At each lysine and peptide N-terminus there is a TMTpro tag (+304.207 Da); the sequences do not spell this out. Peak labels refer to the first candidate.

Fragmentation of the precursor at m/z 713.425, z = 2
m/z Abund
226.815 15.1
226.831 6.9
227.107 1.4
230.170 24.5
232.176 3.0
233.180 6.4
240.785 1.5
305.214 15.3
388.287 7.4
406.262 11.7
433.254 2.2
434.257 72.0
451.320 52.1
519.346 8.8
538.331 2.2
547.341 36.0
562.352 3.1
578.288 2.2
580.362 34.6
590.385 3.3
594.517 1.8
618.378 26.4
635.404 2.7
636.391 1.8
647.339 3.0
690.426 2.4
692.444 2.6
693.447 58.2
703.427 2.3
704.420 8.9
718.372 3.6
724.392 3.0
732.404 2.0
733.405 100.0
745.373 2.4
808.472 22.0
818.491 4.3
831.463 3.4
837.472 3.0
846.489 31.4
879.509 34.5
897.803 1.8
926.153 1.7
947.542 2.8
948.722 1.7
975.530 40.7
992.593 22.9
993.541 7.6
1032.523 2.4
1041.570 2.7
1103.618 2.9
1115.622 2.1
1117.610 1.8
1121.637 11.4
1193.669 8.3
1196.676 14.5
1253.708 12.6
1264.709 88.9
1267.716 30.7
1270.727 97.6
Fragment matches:
- 451.320: y(1) +K
- 580.362: y(2) +E
- 693.447: y(3) +I
- 808.472: y(4) +D
- 879.509: y(5) +A
- 992.593: y(6) +I
- 434.257: b(1) +E
- 547.341: b(2) +I
- 618.378: b(3) +A
- 733.405: b(4) +D
- 846.489: b(5) +I
- 975.530: b(6) +E
- 562.352: y(2)-H2O
- 406.262: a(1)
- 519.346: a(2)
- 590.385: a(3)
- 818.491: a(5)
- 947.542: a(6)
- 704.420: prec-H2O++
- 305.214: intact tag
Top candidate: EIADIEK - 65%; EIADLEK - 35%

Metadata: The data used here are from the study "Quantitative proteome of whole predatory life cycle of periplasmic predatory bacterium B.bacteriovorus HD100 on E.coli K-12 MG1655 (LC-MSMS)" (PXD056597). The specimen is from Bdellovibrio bacteriovorus HD100. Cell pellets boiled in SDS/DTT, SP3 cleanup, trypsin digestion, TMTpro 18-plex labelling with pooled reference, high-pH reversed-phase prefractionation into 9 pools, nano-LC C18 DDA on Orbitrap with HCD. Recorded for this sample: strain: HD100 and K-12 MG1655; material: cell pellet; genotype: wild type; medium: Ca/HEPES buffer. The peptides result from digestion with trypsin. The mass spectrometer was Orbitrap Fusion Lumos.